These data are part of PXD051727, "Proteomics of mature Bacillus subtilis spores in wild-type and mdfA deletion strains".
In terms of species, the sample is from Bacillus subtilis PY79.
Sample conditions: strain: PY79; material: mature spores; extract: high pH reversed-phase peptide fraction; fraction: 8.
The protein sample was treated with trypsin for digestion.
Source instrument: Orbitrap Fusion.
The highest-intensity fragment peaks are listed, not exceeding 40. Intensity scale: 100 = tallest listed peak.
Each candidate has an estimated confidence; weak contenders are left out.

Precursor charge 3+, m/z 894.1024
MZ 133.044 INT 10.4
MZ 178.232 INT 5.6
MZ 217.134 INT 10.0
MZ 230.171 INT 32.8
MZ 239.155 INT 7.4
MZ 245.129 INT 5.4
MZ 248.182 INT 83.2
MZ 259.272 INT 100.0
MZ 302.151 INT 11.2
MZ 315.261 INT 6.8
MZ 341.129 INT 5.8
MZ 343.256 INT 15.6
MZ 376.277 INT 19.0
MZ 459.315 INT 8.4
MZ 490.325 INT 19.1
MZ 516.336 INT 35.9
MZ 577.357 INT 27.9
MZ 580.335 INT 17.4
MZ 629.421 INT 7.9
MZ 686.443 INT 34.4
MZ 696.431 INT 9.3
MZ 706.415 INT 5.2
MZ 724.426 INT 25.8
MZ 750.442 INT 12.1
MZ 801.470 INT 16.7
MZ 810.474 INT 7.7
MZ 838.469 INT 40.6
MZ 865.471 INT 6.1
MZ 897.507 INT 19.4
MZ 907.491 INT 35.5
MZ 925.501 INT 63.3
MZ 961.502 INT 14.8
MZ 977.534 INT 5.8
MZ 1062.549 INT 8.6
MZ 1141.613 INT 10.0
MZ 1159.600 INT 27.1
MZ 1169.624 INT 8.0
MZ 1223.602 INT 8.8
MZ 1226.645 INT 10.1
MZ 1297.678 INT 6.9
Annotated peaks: 133.044 imm C(cam), 217.134 internal PF-CO, 230.171 intact tag, 245.129 internal PF, 302.151 internal PFG, 315.261 a1, 343.256 b1, 376.277 y1, 459.315 y2-CH4SO, 490.325 b2, 516.336 y3-CH4SO, 577.357 b3, 580.335 y3, 629.421 y4-CH4SO, 686.443 y5-CH4SO, 696.431 a4, 706.415 b4-H2O, 724.426 b4, 750.442 y5, 801.470 y6-CH4SO, 810.474 a5, 838.469 b5, 865.471 y6, 897.507 a6, 907.491 b6-H2O, 925.501 b6, 961.502 y7-CH4SO, 1062.549 y8-CH4SO, 1159.600 y9-CH4SO, 1169.624 b8, 1223.602 y9, 1226.645 b9, 1297.678 b10
Possible peptides:
1) (tmt)-LFSFNSPFGAC(cam)PTC(cam)DGLGM(ox)K(tmt)	0.99
Elemental formula: C113[13C]8H184N26[15N]2O34S3 | Calculated monoisotopic mass: 2679.2901 Da | Precursor error: -1.8 ppm | Matched intensity: 73% | Bond coverage: 14 of 19 | Protein's organism: Bacillus subtilis | Measured neutral mass: 2679.285 Da | Residues the ladder does not order: P7-F8, P12-C14, G16-L17, G18-M19